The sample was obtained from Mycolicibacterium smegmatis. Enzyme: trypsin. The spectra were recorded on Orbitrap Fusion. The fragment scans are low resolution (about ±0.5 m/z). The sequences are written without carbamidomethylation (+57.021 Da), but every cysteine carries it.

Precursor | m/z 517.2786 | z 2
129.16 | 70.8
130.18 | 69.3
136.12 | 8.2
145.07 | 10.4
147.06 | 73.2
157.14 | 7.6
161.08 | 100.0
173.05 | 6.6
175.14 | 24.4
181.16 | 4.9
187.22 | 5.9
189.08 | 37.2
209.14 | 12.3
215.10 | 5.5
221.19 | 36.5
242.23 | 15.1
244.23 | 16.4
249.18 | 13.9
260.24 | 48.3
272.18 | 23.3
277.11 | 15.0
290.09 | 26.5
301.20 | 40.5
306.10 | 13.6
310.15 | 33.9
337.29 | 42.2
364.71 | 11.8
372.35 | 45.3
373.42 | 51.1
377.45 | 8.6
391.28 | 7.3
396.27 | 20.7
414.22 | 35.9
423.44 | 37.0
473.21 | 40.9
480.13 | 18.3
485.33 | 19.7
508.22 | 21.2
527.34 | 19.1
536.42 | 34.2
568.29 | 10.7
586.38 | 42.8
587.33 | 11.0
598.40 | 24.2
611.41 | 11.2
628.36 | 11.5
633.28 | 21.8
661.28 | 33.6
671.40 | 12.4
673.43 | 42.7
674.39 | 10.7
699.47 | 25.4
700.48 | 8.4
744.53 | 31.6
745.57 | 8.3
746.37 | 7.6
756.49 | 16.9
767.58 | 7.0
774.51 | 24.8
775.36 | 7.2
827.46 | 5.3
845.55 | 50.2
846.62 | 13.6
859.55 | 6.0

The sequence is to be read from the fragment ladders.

Precursor (2+) at m/z 517.2786: neutral mass 1032.543 Da.

y ions, from the C-terminus, starting at water plus a proton (19.018):
y1 147.06: +128.04 = K/Q
y2 260.24: +113.18 = L/I
y3 373.42: +113.18 = L/I
y4 536.42: +163.00 = Y
y5 673.43: +137.01 = H
y6 744.53: +71.10 = A
y7 845.55: +101.02 = T
Going from the last y ion to the whole peptide (MH+): 188.00 = a gap consistent with G + M, or S + T

Beginning at a proton (1.007), read the b ions from the N-terminus:
b2 189.08: +188.07 = a gap consistent with G + M, or S + T
b3 290.09: +101.01 = T
b 661.28: +371.19 = a gap, not read here
b 774.51: +113.23 = L/I
Final b -> MH+ less water: 241.03 = a gap consistent with K/Q + L/I

Combined: [188.07]TAHYLL(K/Q). These steps give only the mass of each gap. Any L could be I.

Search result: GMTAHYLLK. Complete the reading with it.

- GM: calculated 188.062, observed 188.07
Total: 1032.543 Da calculated, 1032.543 Da from the precursor.

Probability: 99%
Ions assigned: {"147.06": "y1 +K", "260.24": "y2 +L", "373.42": "y3 +L", "536.42": "y4 +Y", "673.43": "y5 +H", "337.29": "y5^2+", "744.53": "y6 +A", "845.55": "y7 +T", "423.44": "y7^2+", "189.08": "b2 +GM", "290.09": "b3 +T", "661.28": "b6 +AHY", "774.51": "b7 +L", "129.16": "y1-H2O", "242.23": "y2-H2O", "827.46": "y7-H2O", "272.18": "b3-H2O", "756.49": "b7-H2O", "161.08": "a2", "633.28": "a6", "859.55": "a8", "508.22": "p-H2O^2+", "136.12": "immonium Y", "674.39": "y5 13C", "745.57": "y6 13C", "775.36": "b7 13C", "846.62": "y7 13C"}